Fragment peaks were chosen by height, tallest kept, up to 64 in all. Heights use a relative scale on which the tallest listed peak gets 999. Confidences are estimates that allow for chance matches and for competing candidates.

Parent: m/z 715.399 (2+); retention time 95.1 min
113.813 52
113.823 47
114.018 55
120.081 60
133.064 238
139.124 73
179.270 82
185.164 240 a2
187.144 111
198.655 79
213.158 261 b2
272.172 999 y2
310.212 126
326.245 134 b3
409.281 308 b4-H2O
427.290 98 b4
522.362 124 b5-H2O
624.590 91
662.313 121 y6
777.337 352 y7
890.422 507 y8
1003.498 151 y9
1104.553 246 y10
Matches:
* VLLTILDTSSDPR - 99%
PTMs: none
Chemical formula: C62H108N16O22
Monoisotopic mass: 1428.7824 Da
Backbone bonds with an ion: 7 of 12
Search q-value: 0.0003
Order not fixed by the main ion series: V1-L2, T8-D11, P12-R13

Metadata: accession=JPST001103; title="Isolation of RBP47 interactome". Taxonomy: Arabidopsis thaliana. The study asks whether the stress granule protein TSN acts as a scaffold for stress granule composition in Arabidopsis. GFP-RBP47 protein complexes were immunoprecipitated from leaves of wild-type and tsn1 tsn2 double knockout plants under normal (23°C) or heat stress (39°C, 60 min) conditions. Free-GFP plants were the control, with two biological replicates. Sample conditions: material: leaf; extract: anti-GFP immunoprecipitate, on-bead tryptic digest. Proteins were subjected to digestion with trypsin. The spectra were recorded on LTQ Orbitrap.